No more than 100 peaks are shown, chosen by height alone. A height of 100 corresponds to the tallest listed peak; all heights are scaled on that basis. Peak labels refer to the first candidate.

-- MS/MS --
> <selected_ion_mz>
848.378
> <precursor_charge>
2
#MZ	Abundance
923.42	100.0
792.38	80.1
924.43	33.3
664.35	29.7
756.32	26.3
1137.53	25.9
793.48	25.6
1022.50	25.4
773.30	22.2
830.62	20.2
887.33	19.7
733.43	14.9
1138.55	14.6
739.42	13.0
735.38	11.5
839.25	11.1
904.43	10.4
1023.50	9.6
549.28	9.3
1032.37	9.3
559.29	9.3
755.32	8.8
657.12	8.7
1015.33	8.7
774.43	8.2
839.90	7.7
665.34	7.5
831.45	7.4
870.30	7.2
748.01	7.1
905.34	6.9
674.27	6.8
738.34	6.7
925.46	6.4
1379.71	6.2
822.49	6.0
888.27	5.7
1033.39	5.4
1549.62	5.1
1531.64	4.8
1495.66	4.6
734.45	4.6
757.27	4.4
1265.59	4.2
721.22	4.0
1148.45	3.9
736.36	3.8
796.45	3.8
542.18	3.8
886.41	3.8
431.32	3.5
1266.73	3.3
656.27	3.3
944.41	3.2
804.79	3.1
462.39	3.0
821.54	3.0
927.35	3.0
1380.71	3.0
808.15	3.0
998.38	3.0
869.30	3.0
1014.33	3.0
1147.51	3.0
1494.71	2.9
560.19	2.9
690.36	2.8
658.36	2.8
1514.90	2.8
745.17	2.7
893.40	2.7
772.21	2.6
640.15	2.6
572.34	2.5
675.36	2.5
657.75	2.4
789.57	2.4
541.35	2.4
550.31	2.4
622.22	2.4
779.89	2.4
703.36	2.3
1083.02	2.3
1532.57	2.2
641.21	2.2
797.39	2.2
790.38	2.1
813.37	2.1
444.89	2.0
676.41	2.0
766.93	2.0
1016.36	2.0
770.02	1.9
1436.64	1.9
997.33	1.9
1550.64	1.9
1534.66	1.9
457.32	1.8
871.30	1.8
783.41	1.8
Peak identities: b5-NH3 = 542.18, y5 = 549.28, y5 isotope = 550.31, b5 = 559.29, b5 isotope = 560.19, b6-H2O = 656.27, b6-NH3 = 657.12, y6 = 664.35, y6 isotope = 665.34, b6 = 674.27, b6 isotope = 675.36, y13++ = 690.36, y7 = 735.38, y7 isotope = 736.36, b7-H2O = 755.32, b7-NH3 = 756.32, b7-NH3 isotope = 757.27, b7 = 773.30, y8 = 792.38, y8 isotope = 793.48, prec-H2O++ = 839.25, b8-H2O = 886.41, b8-NH3 = 887.33, b8-NH3 isotope = 888.27, b8 = 904.43, y9 = 923.42, y9 isotope = 924.43, b9-NH3 = 944.41, b10-H2O = 1014.33, b10-NH3 = 1015.33, b10-NH3 isotope = 1016.36, y10 = 1022.50, y10 isotope = 1023.50, b10 = 1032.37, b10 isotope = 1033.39, y11 = 1137.53, y11 isotope = 1138.55, b11 = 1147.51, y12 = 1265.59, y12 isotope = 1266.73, y13 = 1379.71, y13 isotope = 1380.71, b14 = 1436.64, y14 = 1494.71, b15-H2O = 1531.64, b15 = 1549.62, b15 isotope = 1550.64
Candidate peptides:
1) NSDNQDVMGADSTTIK, almost certain, 99%
Chemical formula: C66H110N20O30S
Calculated monoisotopic mass: 1694.7417 Da
Cleavages seen: 12 of 15
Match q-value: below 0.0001
Precursor neutral mass: 1694.741 Da
Order not shown by the fragments: N1-S2, S12-T14

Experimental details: Organisms in this study: Bathymodiolus thermophilus and Bathymodiolus azoricus. The proteins had been digested by trypsin. Fragments were measured at unit resolution, so match them within 0.5 m/z.